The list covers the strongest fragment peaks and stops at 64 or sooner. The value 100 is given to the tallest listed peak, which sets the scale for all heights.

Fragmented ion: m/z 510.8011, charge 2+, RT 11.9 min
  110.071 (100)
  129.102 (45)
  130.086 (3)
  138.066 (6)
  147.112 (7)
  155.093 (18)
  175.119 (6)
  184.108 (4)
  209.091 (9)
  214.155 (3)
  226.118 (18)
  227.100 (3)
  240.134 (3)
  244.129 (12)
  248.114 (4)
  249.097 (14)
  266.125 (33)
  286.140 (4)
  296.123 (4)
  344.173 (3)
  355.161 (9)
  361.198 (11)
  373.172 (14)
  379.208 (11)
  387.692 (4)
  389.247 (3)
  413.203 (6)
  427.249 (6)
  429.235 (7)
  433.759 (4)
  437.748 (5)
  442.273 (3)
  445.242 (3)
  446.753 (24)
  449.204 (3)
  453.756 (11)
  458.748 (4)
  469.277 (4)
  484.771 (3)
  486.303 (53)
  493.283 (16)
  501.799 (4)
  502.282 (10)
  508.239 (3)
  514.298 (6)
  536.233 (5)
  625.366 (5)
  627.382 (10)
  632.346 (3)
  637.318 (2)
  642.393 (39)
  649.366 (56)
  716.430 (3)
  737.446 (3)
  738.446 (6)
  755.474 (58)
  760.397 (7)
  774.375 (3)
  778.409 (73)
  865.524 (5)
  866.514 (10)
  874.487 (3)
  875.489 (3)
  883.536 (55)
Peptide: HQIPRLEK - 95%
PTMs: none
Calculated monoisotopic mass: 1019.5876 Da
Error: +0.0 ppm
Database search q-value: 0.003
Taxon: Akkermansia muciniphila
Neutral mass: 1019.588 Da
Peptide ends: one end was not made by the enzyme
Fragment annotation: {"110.071": "immonium H", "755.474": "y6+", "883.536": "y7+", "129.102": "y1-H2O+", "642.393": "y5+", "266.125": "b2+", "249.097": "b2-NH3+", "361.198": "b3-H2O+", "379.208": "b3+", "502.282": "p-NH3++", "866.514": "y7-NH3+", "429.235": "b7-NH3++", "147.112": "y1+", "738.446": "y6-NH3+", "437.748": "b7++", "625.366": "y5-NH3+", "865.524": "y7-H2O+", "248.114": "b2-H2O+", "433.759": "y7-NH3++", "501.799": "p-H2O++", "442.273": "y7++", "130.086": "y1-NH3+", "874.487": "b7+"}

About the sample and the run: Species of origin: Akkermansia muciniphila ATCC BAA-835. Recorded for this sample: strain: MucT (ATCC BAA-835); material: cells; medium: basal medium; treatment: vehicle control; time: 12 h. enzyme=trypsin. These are HCD spectra acquired on Orbitrap Exploris 480.